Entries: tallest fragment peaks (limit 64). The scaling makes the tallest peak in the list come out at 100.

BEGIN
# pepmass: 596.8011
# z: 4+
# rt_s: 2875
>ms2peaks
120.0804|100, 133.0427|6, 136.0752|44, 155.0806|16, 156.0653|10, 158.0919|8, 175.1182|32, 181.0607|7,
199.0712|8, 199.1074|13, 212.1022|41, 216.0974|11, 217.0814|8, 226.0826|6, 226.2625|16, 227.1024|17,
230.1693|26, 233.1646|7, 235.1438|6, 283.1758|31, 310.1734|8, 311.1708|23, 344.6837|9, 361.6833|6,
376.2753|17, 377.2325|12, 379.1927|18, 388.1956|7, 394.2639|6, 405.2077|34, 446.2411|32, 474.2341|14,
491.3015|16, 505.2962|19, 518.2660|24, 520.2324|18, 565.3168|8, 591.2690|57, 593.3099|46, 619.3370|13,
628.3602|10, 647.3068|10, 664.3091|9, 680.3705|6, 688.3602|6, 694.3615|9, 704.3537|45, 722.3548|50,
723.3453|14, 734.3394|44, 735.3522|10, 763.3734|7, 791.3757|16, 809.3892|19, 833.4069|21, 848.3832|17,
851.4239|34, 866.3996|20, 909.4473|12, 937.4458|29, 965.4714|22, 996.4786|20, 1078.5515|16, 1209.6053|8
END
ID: (+229.16)-FQNC(+57.02)SVLPGGVYVSETQNR, almost certain
Formula: C100[13C]4H163N28[15N]O33S
Theoretical neutral mass: 2383.1793 Da
Cleavages seen: 11 of 18
From protein: Nuclear pore complex protein Nup160 (NUP160, Q12769)
Organism: Homo sapiens
Order not shown by the fragments: F1-Q2, C4-S5, P8-V11, T16-N18
Fragment annotation: 120.0804 F immonium, 136.0752 Y immonium, 734.3394 y(6), 212.1022 internal PGG, 175.1182 y(1), 230.1693 cleaved tag, 518.2660 y(4), 311.1708 internal PGGV, 965.4714 b(6), 833.4069 y(7), 996.4786 y(8), 866.3996 b(5), 505.2962 b(2), 848.3832 b(5)-H2O, 1078.5515 b(7), 474.2341 internal PGGVY, 619.3370 b(3), 647.3068 y(5), 158.0919 y(1)-NH3, 133.0427 C(cam) immonium

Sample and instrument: The analysed material came from Homo sapiens. Sample details: strain: SaOS-2; material: osteosarcoma cells; tmt mix: MST4 overexpression and empty vector control, three replicates each. Proteins were subjected to digestion with trypsin. Which instrument and fragmentation? Orbitrap Fusion and HCD.